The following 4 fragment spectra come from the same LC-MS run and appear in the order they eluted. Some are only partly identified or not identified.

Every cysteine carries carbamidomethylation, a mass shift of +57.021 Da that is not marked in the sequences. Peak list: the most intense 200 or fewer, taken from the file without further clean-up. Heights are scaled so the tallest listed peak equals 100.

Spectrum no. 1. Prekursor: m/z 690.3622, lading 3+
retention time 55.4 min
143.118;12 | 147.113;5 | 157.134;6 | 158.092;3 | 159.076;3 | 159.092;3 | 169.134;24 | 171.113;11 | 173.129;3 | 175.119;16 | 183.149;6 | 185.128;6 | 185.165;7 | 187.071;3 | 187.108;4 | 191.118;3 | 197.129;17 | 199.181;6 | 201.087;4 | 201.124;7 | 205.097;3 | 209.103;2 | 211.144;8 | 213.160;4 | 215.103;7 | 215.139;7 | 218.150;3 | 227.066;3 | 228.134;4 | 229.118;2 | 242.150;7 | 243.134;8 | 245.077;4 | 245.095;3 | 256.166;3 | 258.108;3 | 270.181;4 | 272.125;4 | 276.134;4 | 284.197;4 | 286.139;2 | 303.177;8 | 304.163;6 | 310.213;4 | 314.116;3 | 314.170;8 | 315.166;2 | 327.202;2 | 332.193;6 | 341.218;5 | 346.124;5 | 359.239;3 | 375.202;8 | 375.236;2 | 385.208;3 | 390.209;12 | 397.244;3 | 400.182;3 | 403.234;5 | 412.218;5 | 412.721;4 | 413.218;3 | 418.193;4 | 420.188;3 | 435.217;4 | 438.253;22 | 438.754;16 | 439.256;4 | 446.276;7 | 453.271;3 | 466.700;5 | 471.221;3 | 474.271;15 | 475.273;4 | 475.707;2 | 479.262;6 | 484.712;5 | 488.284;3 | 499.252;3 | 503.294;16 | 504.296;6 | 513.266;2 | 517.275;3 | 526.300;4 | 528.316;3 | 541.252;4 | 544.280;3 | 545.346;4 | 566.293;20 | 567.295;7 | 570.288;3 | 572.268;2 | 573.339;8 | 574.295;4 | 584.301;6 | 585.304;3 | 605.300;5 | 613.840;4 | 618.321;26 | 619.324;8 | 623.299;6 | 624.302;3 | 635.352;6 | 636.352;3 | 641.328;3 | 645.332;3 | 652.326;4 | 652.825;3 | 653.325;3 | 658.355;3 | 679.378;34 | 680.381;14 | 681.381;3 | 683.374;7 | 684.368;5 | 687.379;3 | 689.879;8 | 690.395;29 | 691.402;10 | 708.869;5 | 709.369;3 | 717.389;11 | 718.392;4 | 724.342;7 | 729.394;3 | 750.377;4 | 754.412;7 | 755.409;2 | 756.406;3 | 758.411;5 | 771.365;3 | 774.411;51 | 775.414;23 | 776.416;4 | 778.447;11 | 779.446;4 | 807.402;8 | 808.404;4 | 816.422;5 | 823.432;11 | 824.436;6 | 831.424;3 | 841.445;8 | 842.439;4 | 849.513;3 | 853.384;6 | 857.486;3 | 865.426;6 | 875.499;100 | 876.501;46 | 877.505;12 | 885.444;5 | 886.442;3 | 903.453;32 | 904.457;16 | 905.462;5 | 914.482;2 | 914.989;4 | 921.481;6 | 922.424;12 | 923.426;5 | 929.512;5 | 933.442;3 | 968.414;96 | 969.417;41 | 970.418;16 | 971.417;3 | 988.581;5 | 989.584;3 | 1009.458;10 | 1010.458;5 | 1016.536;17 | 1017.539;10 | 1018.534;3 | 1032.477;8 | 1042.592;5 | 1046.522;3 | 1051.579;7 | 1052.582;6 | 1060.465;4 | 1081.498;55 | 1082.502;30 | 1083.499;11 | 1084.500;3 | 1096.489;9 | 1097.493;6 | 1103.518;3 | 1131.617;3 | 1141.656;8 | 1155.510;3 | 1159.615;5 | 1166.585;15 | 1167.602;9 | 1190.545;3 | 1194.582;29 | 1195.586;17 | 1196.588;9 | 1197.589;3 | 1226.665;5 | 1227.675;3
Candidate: RMFSTTEDLLPVISFNAK (0.99)
What each peak is:
mz,ion
147.11,y1
169.13,int(PV-CO)
183.15,int(LP-CO)
185.17,int(VI-CO)
197.13,int(PV)
201.12,y2-NH3
211.14,int(LP)
213.16,int(VI)
218.15,y2
227.07,int(ED-H2O)
229.12,int(DL)
245.08,int(ED)
310.21,int(LPV)
315.17,y3-NH3
332.19,y3
346.12,int(TED)
397.24,int(PVIS)
418.19,b3-NH3
420.19,int(SFNA)
435.22,b3
438.25,y8++
438.75,y8++ isotope
439.26,int(DLLP)
475.71,b8-H2O++
479.26,y4
484.71,b8++
541.25,b9++
566.29,y5
567.30,y5 isotope
623.30,b5
624.30,b5 isotope
658.36,int(PVISFN)
679.38,y6
680.38,y6 isotope
681.38,y6 2nd isotope
724.34,b6
778.45,y7
779.45,y7 isotope
853.38,b7
857.49,y8-H2O
875.50,y8
876.50,y8 isotope
877.51,y8 2nd isotope
968.41,b8
969.42,b8 isotope
970.42,b8 2nd isotope
971.42,b8 3rd isotope
988.58,y9
989.58,y9 isotope
1081.50,b9
1082.50,b9 isotope
1083.50,b9 2nd isotope
1084.50,b9 3rd isotope
1166.59,a10
1194.58,b10
1195.59,b10 isotope
1196.59,b10 2nd isotope
1197.59,b10 3rd isotope
Probable second peptide in the scan: LAAEQAVASPLLEGVDLSGAR (3+), giving y1 175.12, b2 185.13, b3 256.17, y3 303.18, b4 385.21, y4 390.21, y5 503.29, b5 513.27, b6 584.30, y6 618.32, b7 683.37, y7 717.39, b8 754.41, y8 774.41, b9 841.45, y9 903.45, y10 1016.54, b11 1051.58

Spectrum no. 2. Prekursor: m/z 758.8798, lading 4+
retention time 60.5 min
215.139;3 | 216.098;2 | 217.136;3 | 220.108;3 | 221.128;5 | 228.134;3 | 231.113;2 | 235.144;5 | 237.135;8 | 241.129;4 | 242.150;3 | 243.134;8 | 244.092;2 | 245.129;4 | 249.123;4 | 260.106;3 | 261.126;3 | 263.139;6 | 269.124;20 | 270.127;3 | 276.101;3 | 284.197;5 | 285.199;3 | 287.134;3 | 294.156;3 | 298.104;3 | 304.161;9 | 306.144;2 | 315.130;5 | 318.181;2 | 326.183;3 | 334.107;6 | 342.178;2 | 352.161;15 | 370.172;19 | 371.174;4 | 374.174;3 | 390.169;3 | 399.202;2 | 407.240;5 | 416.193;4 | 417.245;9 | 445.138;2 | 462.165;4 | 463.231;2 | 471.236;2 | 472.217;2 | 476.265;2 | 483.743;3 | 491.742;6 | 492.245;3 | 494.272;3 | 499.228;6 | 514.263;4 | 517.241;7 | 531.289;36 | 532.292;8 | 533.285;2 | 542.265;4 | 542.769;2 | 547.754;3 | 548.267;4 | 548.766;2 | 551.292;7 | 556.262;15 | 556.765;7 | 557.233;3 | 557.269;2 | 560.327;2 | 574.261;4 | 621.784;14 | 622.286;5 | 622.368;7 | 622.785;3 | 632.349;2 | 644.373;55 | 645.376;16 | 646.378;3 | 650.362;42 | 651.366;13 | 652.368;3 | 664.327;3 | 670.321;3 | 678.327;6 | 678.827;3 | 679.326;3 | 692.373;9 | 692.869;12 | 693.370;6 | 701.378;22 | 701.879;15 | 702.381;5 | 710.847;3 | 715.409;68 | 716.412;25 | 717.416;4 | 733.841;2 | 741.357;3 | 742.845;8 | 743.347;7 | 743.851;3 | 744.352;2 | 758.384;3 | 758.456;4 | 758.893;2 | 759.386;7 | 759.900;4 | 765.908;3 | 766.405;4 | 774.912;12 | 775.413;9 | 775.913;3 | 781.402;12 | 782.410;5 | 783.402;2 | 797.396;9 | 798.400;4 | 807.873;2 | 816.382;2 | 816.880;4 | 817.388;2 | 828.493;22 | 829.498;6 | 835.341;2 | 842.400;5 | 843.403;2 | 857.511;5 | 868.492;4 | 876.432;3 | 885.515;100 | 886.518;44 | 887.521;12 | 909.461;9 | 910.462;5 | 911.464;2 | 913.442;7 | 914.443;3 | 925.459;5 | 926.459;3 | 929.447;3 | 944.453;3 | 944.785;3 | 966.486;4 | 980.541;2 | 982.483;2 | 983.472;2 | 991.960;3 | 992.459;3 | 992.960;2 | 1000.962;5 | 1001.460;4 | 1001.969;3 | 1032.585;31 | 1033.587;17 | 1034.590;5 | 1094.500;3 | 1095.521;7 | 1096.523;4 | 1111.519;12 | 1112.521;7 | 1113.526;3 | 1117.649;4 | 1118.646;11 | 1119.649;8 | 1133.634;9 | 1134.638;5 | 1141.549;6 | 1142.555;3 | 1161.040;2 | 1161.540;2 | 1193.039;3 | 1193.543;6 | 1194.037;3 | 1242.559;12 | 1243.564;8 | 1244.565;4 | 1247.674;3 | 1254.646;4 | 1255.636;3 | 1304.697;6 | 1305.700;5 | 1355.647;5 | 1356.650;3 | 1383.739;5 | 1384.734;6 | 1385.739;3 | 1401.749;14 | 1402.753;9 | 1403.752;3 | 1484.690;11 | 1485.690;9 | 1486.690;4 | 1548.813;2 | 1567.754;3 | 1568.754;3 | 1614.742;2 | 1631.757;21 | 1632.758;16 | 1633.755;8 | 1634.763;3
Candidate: VHGLSGVMQGEM(ox)LEFPGNTFGLALNLER (0.55); alternatively VHGLSGVM(ox)QGEMLEFPGNTFGLALNLER (0.40)
The fragments leave the site open.
What each peak is (top candidate):
mz,ion
215.14,int(LE-CO)
216.10,int(NT)
221.13,int(TF-CO)
228.13,int(LN)
231.11,int(TF-H2O)
237.14,b2
242.15,int(GLA)
243.13,int(LE)
245.13,int(FP)
249.12,int(TF)
260.11,int(MQ)
261.13,int(M(ox)L)
269.12,int(PGN)
270.13,int(PGN) isotope
287.13,y2-NH3
294.16,b3
304.16,y2
306.14,int(TFG)
315.13,int(QGE)
318.18,int(FGL)
334.11,int(GEM(ox))
370.17,int(PGNT)
371.17,int(PGNT) isotope
390.17,int(EM(ox)L)
407.24,b4
416.19,int(GVMQ)
417.25,y3
462.17,int(QGEM(ox))
476.27,b5-H2O
483.74,b10++
494.27,b5
514.26,y4-NH3
517.24,int(PGNTF)
531.29,y4
532.29,y4 isotope
533.29,b6-H2O
548.27,b11++
548.77,b11++ isotope
551.29,b6
574.26,int(PGNTFG)
621.78,b12++
622.29,b12++ isotope
622.37,a7
622.79,b12++ 2nd isotope
632.35,b7-H2O
644.37,y5
645.38,y5 isotope
646.38,y5 2nd isotope
650.36,b7
651.37,b7 isotope
652.37,b7 2nd isotope
678.33,b13++
678.83,b13++ isotope
679.33,b13++ 2nd isotope
692.37,y13-H2O++
692.87,y13-NH3++
693.37,y13-NH3++ isotope
701.38,y13++
701.88,y13++ isotope
702.38,y13++ 2nd isotope
715.41,y6
716.41,y6 isotope
717.42,y6 2nd isotope
733.84,b14-H2O++
742.85,b14++
743.35,b14++ isotope
743.85,b14++ 2nd isotope
744.35,b14++ 3rd isotope
765.91,y14-H2O++
766.41,y14-NH3++
774.91,y14++
775.41,y14++ isotope
775.91,y14++ 2nd isotope
781.40,b8
782.41,b8 isotope
807.87,b15-NH3++
816.38,b15++
816.88,b15++ isotope
817.39,b15++ 2nd isotope
828.49,y7
829.50,y7 isotope
868.49,y8-NH3
885.52,y8
886.52,y8 isotope
887.52,y8 2nd isotope
909.46,b9
910.46,b9 isotope
911.46,b9 2nd isotope
966.49,b10
991.96,b19-H2O++
992.46,b19-H2O++ isotope
992.96,b19-H2O++ 2nd isotope
1000.96,b19++
1001.46,b19++ isotope
1001.97,b19++ 2nd isotope
1032.59,y9
1033.59,y9 isotope
1034.59,y9 2nd isotope
1094.50,b21-NH3++
1095.52,b11
1096.52,b11 isotope
1133.63,y10
1134.64,y10 isotope
1242.56,b12
1243.56,b12 isotope
1244.57,b12 2nd isotope
1247.67,y11
1304.70,y12
1305.70,y12 isotope
1355.65,b13
1356.65,b13 isotope
1383.74,y13-H2O
1384.73,y13-H2O isotope
1385.74,y13-H2O 2nd isotope
1401.75,y13
1402.75,y13 isotope
1403.75,y13 2nd isotope
1484.69,b14
1485.69,b14 isotope
1486.69,b14 2nd isotope
1548.81,y14
1567.75,b15-CH4SO
1568.75,b15-CH4SO isotope
1614.74,b15-NH3
1631.76,b15
1632.76,b15 isotope
1633.76,b15 2nd isotope
1634.76,b15 3rd isotope

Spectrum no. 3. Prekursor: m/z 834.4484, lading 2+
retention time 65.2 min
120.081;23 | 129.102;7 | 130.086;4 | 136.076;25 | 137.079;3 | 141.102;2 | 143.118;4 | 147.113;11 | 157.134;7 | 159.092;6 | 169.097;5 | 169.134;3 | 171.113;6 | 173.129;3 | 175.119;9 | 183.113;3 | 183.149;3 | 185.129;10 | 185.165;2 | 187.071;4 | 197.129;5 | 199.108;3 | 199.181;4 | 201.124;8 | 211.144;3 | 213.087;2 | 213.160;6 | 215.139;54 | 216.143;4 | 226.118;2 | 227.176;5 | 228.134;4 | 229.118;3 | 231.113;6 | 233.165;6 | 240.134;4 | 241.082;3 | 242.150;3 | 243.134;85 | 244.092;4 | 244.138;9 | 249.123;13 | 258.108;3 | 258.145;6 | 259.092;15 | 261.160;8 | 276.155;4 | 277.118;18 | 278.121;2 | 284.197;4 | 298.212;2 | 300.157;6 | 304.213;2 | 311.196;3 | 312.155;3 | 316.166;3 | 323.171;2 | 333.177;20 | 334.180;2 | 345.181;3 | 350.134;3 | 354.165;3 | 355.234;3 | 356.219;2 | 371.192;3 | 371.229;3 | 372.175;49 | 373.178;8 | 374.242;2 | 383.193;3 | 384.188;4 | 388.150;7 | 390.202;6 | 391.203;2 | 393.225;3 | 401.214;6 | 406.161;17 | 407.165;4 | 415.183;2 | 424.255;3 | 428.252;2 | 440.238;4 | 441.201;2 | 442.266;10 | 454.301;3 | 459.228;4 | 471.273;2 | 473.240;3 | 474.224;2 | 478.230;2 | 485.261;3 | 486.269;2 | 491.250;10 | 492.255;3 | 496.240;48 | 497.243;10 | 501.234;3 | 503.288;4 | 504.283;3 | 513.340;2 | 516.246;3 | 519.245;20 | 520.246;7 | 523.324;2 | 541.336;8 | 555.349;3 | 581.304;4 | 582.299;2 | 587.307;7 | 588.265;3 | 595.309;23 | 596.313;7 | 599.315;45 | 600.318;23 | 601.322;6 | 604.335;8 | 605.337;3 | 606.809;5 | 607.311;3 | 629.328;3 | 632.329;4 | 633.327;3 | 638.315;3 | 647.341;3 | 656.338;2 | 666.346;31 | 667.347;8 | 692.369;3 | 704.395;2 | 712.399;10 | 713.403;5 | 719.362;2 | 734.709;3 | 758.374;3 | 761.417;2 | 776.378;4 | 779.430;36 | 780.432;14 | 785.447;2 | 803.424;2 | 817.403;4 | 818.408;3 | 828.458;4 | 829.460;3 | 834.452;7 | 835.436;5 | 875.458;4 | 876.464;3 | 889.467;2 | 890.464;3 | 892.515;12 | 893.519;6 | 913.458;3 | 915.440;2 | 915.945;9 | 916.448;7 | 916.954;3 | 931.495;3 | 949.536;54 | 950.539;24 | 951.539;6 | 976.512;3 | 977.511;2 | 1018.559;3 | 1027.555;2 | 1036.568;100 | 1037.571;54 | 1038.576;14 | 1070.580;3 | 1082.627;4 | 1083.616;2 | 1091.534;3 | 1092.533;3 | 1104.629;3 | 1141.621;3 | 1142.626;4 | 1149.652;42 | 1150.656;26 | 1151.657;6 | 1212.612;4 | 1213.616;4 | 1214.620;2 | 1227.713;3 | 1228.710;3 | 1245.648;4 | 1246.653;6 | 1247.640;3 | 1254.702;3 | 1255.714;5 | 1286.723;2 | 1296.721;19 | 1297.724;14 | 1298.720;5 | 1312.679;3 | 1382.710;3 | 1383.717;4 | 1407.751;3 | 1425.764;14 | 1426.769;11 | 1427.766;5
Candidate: LEEFLSGILAVYGEK (0.99)
What each peak is:
mz,ion
120.08,immonium F
129.10,y1-H2O
130.09,y1-NH3
136.08,immonium Y
137.08,immonium Y isotope
143.12,int(GI-CO)
147.11,y1
157.13,int(LA-CO)
171.11,int(GI)
173.13,int(LS-CO)
183.11,int(LS-H2O)
185.13,int(LA)
187.07,int(GE)
199.18,int(IL-CO)
201.12,int(LS)
215.14,a2
216.14,a2 isotope
227.18,int(IL)
233.17,int(FL-CO)
241.08,int(EE-H2O)
243.13,b2
244.14,b2 isotope
249.12,int(EF-CO)
258.15,y2-H2O
259.09,int(EE)
261.16,int(FL)
276.16,y2
277.12,int(EF)
278.12,int(EF) isotope
284.20,int(GIL)
298.21,int(ILA)
333.18,y3
334.18,y3 isotope
350.13,int(YGE)
354.17,b3-H2O
355.23,int(GILA)
371.23,int(LSGI)
372.18,b3
373.18,b3 isotope
388.15,int(EEF-H2O)
390.20,int(EFL)
391.20,int(EFL) isotope
406.16,int(EEF)
407.17,int(EEF) isotope
478.23,y4-H2O
491.25,a4
492.26,a4 isotope
496.24,y4
497.24,y4 isotope
501.23,b4-H2O
519.25,b4
520.25,b4 isotope
595.31,y5
596.31,y5 isotope
604.34,a5
605.34,a5 isotope
632.33,b5
633.33,b5 isotope
666.35,y6
667.35,y6 isotope
719.36,b6
758.37,b7-H2O
761.42,y7-H2O
776.38,b7
779.43,y7
780.43,y7 isotope
834.45,p++
889.47,b8
892.52,y8
893.52,y8 isotope
949.54,y9
950.54,y9 isotope
951.54,y9 2nd isotope
1018.56,y10-H2O
1036.57,y10
1037.57,y10 isotope
1038.58,y10 2nd isotope
1149.65,y11
1150.66,y11 isotope
1151.66,y11 2nd isotope
1296.72,y12
1297.72,y12 isotope
1298.72,y12 2nd isotope
1407.75,y13-H2O
1425.76,y13
1426.77,y13 isotope
1427.77,y13 2nd isotope

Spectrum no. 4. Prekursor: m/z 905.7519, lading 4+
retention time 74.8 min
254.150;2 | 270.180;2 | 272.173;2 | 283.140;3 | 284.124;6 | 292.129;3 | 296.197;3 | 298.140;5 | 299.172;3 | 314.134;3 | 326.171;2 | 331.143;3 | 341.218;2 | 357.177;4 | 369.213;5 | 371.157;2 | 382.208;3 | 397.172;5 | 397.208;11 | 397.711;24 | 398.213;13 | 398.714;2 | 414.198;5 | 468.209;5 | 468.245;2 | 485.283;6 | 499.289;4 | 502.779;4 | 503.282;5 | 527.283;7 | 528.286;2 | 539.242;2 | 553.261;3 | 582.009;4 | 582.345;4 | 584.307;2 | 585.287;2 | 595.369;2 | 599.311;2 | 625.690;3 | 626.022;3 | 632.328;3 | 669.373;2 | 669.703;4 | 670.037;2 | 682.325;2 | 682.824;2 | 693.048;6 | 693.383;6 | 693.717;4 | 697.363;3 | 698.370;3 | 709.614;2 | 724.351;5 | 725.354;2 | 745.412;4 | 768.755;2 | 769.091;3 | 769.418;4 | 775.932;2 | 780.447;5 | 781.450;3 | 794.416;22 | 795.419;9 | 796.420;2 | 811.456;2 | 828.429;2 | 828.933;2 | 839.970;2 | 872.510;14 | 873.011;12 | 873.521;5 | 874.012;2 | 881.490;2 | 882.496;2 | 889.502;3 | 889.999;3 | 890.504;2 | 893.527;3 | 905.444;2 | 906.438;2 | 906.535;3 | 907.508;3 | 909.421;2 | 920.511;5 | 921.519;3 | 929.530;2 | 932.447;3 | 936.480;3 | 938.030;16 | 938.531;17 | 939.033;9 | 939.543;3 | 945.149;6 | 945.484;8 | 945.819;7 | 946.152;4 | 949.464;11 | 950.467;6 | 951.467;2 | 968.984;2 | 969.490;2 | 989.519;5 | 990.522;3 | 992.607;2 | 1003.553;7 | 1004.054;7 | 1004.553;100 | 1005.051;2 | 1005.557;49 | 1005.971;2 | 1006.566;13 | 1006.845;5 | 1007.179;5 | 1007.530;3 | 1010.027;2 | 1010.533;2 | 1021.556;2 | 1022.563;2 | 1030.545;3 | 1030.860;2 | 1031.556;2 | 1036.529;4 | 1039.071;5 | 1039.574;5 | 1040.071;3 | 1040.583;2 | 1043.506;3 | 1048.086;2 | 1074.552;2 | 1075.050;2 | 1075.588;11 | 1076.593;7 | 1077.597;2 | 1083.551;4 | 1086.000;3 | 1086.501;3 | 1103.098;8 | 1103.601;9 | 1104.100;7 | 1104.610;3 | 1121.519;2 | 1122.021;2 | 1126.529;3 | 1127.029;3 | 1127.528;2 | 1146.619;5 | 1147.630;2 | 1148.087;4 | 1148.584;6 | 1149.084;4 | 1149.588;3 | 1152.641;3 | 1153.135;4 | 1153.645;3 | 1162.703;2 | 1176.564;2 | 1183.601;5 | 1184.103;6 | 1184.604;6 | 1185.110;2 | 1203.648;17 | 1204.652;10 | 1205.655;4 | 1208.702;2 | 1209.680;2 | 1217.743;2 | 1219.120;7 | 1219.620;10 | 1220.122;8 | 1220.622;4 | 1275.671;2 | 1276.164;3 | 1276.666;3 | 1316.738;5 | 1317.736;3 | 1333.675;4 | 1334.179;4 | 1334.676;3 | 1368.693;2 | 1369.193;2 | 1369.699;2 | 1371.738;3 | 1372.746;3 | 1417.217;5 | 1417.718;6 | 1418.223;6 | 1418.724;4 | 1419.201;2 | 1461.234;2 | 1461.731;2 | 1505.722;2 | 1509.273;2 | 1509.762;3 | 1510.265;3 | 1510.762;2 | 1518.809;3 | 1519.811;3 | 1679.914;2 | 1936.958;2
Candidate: LDQGIGPVLLRPGAITAAMMAQVLGAAPLPPDAAAPR (0.99)
What each peak is:
mz,ion
254.15,int(GPV)
270.18,int(VLG)
272.17,y2
284.12,int(PDA)
299.17,int(QGI)
331.14,int(MAQ)
341.22,int(QVL)
357.18,b3
397.17,b4-NH3
397.71,y8++
398.21,y8++ isotope
398.71,y8++ 2nd isotope
414.20,b4
485.28,y5
499.29,a5
502.78,y10++
527.28,b5
528.29,b5 isotope
584.31,b6
697.36,y7
794.42,y8
795.42,y8 isotope
796.42,y8 2nd isotope
872.51,b18++
873.01,b18++ isotope
907.51,y9
938.03,b19++
938.53,b19++ isotope
939.03,b19++ 2nd isotope
939.54,b19++ 3rd isotope
1003.55,b20++
1004.05,b20++ isotope
1004.55,y10
1005.56,y10 isotope
1006.57,y10 2nd isotope
1010.03,y21++
1010.53,y21++ isotope
1039.07,b21++
1039.57,b21++ isotope
1040.07,b21++ 2nd isotope
1075.59,y11
1076.59,y11 isotope
1077.60,y11 2nd isotope
1103.10,b22++
1103.60,b22++ isotope
1104.10,b22++ 2nd isotope
1104.61,b22++ 3rd isotope
1146.62,y12
1147.63,y12 isotope
1152.64,b23++
1153.14,b23++ isotope
1153.65,b23++ 2nd isotope
1162.70,b11
1203.65,y13
1204.65,y13 isotope
1205.66,y13 2nd isotope
1316.74,y14
1317.74,y14 isotope

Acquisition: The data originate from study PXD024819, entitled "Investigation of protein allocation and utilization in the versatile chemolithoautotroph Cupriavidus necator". The specimen is from Cupriavidus necator H16. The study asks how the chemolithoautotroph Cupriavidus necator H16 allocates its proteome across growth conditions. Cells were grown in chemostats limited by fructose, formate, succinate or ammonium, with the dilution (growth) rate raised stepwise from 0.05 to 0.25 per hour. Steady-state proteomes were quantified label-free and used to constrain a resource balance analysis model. The sample: strain: H16 (DSM 428); genome: GCA_000009285.2; material: whole cells; setting: chemostat steady state; medium: minimal medium, ammonium limitation (fructose carbon source); dilution rate: 0.20 per hour. Digestion of the proteins employed trypsin. These are HCD spectra acquired on Q Exactive HF.